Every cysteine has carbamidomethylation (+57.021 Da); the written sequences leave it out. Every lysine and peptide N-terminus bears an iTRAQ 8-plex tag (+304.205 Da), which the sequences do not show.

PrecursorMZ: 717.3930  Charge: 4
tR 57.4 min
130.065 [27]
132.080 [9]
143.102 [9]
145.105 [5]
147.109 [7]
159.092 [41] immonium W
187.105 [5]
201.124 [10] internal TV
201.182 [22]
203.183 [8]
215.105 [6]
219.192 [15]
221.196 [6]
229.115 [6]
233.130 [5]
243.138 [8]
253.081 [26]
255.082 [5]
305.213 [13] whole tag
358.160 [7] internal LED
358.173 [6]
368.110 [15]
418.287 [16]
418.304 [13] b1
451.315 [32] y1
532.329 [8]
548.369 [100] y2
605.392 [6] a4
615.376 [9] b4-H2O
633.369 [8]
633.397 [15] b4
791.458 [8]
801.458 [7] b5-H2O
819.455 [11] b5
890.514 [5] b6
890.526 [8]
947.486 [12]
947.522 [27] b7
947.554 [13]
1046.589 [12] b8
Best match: IGGTWAGVLEDVDLDSWTVPK
Estimated confidence: 0.90
PTMs: only the fixed ones; Precursor error: +1.9 ppm; Matched intensity: 54%; Cleavages seen: 8 of 20; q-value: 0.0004

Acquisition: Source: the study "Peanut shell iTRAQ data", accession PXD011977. Origin (species): Arachis hypogaea. Sample details: run type: fraction series; material: shell; extract: high-pH reversed-phase peptide fraction; itraq channels: mixed treatment conditions. Peptides were produced with trypsin as the protease. Instrument of acquisition: TripleTOF 5600.